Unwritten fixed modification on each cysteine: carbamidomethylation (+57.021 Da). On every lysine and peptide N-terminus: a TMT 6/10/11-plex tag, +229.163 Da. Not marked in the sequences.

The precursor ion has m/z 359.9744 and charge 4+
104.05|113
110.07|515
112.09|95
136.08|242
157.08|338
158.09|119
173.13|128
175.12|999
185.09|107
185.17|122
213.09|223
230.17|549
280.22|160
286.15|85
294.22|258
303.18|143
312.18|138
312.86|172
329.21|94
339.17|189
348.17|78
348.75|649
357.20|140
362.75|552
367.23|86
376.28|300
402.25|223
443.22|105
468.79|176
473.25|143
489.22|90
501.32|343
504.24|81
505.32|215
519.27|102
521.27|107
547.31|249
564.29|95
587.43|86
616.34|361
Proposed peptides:
  KHPDVVQR: 99%
Mods: only the fixed ones | Elemental formula: C58[13C]8H111N17[15N]2O16 | Theoretical neutral mass: 1435.8665 Da | Bonds covered: 7 of 7 | Protein match: RNA polymerase III subunit E (Polr3e, D3ZP45) | Species: Rattus norvegicus | Measured neutral mass: 1435.868 Da
Ion assignments:
- 175.12: y1
- 362.75: b2 2+
- 230.17: cleaved tag
- 110.07: Imm-H
- 616.34: y5
- 501.32: y4
- 294.22: b1 2+
- 213.09: internal PD
- 402.25: y3
- 468.79: b4 2+
- 312.86: b4 3+
- 303.18: y2
- 357.20: y6 2+
- 158.09: y1-NH3
- 185.09: internal PD-CO
- 112.09: Imm-R-NH3
- 587.43: b1
- 286.15: y2-NH3

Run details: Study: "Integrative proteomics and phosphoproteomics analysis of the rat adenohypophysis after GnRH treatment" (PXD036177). Sample species: Rattus norvegicus. Conditions of this sample: material: adenohypophysis; multiplexed conditions: negative control and GnRH (gonadorelin) treated. Digestion protease: trypsin. Fragmentation was carried out by HCD, with Q Exactive HF as the instrument.